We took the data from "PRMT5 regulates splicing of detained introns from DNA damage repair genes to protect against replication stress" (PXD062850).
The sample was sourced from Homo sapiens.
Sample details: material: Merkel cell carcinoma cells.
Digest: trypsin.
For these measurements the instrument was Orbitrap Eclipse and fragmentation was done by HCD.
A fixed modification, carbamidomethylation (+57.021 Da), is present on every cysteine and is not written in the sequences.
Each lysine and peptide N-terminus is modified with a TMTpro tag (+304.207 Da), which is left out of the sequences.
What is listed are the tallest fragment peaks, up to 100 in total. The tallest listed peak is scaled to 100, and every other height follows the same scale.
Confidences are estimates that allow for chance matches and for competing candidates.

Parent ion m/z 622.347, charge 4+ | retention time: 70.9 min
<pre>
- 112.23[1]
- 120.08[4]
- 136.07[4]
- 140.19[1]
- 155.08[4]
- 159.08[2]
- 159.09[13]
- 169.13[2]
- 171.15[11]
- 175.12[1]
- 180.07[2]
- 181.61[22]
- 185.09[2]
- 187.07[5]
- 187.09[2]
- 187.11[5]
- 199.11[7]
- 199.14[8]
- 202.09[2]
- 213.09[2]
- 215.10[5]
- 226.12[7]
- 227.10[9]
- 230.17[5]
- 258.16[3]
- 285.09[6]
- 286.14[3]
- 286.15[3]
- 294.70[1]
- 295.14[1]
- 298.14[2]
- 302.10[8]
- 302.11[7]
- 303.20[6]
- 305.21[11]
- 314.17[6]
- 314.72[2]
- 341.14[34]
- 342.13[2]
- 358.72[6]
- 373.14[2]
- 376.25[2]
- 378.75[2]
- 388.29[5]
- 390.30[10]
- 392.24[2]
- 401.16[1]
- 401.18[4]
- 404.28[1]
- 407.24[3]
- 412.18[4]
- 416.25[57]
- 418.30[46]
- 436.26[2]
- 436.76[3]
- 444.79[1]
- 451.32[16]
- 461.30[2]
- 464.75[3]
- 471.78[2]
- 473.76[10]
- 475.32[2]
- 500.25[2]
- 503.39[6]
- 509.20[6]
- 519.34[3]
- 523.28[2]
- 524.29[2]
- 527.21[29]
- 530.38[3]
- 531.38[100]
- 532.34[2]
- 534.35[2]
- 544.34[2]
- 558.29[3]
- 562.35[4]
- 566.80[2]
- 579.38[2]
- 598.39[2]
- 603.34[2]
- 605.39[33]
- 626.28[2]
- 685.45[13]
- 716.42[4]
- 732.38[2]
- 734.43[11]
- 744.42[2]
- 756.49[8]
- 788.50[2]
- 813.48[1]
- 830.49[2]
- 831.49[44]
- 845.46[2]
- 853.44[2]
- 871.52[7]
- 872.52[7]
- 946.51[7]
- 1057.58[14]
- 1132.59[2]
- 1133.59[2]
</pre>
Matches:
1) IIPGADADVVVWDPEAT(-18.01)K, fairly high, 90%
PTMs: dehydration on T17; Chemical formula: C102[13C]14H182N22[15N]4O33; Theoretical neutral mass: 2485.3714 Da; Share of listed intensity explained: 84%; Bond coverage: 13 of 17; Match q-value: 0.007; Protein match: Dihydropyrimidinase-related protein 5 (DPYSL5, Q9BPU6); Location: 394-411
Annotation: 451.32 = y1, 534.35 = y2, 605.39 = y3, 303.20 = y3++, 734.43 = y4, 831.49 = y5, 416.25 = y5++, 946.51 = y6, 473.76 = y6++, 1132.59 = y7, 566.80 = y7++, 418.30 = b1, 531.38 = b2, 685.45 = b4, 756.49 = b5, 871.52 = b6, 1057.58 = b8, 716.42 = y4-H2O, 358.72 = y4-H2O++, 813.48 = y5-H2O, 407.24 = y5-H2O++, 464.75 = y6-H2O++, 558.29 = y7-NH3++, 390.30 = a1, 503.39 = a2, 155.08 = internal PG, 159.08 = internal AD-CO, 171.15 = internal VV-CO, 185.09 = internal DP-CO, 187.07 = internal AD, 187.11 = internal DV-CO, 199.11 = internal PE-CO, 199.14 = internal VV, 213.09 = internal DP, 215.10 = internal DV, 226.12 = internal PGA, 227.10 = internal PE, 258.16 = internal VW-CO, 286.14 = internal ADV, 286.15 = internal VW, 298.14 = internal PEA, 302.10 = internal DAD, 302.11 = internal WD, 314.17 = internal DVV, 341.14 = internal PGAD, 342.13 = internal DPE, 373.14 = internal ADAD, 401.16 = internal DADV, 401.18 = internal VWD, 412.18 = internal PGADA, 500.25 = internal VVWD, 527.21 = internal PGADAD, 159.09 = immonium W, 305.21 = whole tag, 872.52 = b6 M+1, 1133.59 = y7 M+1